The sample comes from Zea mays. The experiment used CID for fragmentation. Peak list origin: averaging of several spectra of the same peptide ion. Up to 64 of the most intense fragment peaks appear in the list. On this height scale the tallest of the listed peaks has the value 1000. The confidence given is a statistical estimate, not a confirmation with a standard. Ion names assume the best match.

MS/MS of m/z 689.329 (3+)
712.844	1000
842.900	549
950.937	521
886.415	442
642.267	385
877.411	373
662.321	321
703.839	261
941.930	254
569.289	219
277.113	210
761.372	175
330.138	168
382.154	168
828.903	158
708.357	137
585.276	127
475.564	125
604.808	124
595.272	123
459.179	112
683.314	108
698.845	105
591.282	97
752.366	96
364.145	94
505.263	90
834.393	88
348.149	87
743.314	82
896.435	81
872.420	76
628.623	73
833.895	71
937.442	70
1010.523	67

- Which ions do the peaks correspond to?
  382.154 = y3, 642.267 = y5, 743.314 = y6, 595.272 = b5, 708.357 = b6, 896.435 = b8, 505.263 = b9 2+, 569.289 = b10 2+, 604.808 = b11 2+, 662.321 = b12 2+, 712.844 = b13 2+, 761.372 = b14 2+, 842.900 = b15 2+, 886.415 = b16 2+, 950.937 = b17 2+, 277.113 = y2-H2O, 364.145 = y3-H2O, 703.839 = b13-H2O 2+, 752.366 = b14-H2O 2+, 833.895 = b15-H2O 2+, 834.393 = b15-NH3 2+, 877.411 = b16-H2O 2+, 941.930 = b17-H2O 2+, 683.314 = parent-H2O 3+, 330.138 = int(PYS-H2O), 348.149 = int(PYS)

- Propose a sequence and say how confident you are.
  1. KAEEHLSTLQADTPYSEF (99%)

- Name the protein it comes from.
  Sucrose synthase 2 (SUS1, P49036), residues 215 to 232.

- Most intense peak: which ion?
  m/z 712.844 is identified as b13 2+, representing the first 13 residues (KAEEHLSTLQADT), charge 2+.

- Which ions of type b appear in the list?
  b5, b6, b8, b9, b10, b11, b12, b13, b14, b15, b16 and b17.

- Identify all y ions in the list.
  y3, y5 and y6.